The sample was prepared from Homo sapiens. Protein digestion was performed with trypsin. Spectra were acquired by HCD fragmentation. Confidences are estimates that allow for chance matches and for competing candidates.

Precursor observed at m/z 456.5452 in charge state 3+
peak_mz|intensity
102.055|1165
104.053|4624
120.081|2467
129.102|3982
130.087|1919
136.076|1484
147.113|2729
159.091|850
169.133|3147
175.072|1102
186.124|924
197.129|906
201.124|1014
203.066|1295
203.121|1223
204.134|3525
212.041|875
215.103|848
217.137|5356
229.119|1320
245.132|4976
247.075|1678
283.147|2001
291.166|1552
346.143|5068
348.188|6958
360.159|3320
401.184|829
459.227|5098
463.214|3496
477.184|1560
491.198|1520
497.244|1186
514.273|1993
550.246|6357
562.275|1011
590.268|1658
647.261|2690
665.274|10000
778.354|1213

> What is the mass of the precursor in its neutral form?
1366.614 Da, the result of (m/z minus 1.00728) times 3.

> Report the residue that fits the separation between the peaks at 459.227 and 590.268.
The match is methionine (M): gap 131.041, residue mass 131.040.

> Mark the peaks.
y1 +K: 147.113
y2 +G: 204.134
y3 +S: 291.166
y4 +G: 348.188
y5 +D: 463.214
y6 +S: 550.246
y7 +D: 665.274
y8 +L: 778.354
b2 +IM: 245.132
b4 +VD: 459.227
b5 +M: 590.268
y1-H2O: 129.102
y1-NH3: 130.087
y2-H2O: 186.124
y7-H2O: 647.261
a2: 217.137
a5: 562.275
internal DS-CO: 175.072
internal LD-CO: 201.124
internal DS: 203.066
internal VD: 215.103
internal LD: 229.119
internal DM: 247.075
internal MVD: 346.143
internal DML: 360.159
internal MVDM: 477.184
immonium M: 104.053

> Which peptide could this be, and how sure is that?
{"IMVDMLDSDGSGK": 0.99}

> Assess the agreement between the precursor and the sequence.
We calculate m/z 456.5442, so the error is +2.1 ppm.

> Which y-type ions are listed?
y1, y2, y3, y4, y5, y6, y7 and y8.

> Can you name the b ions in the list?
b2, b4 and b5.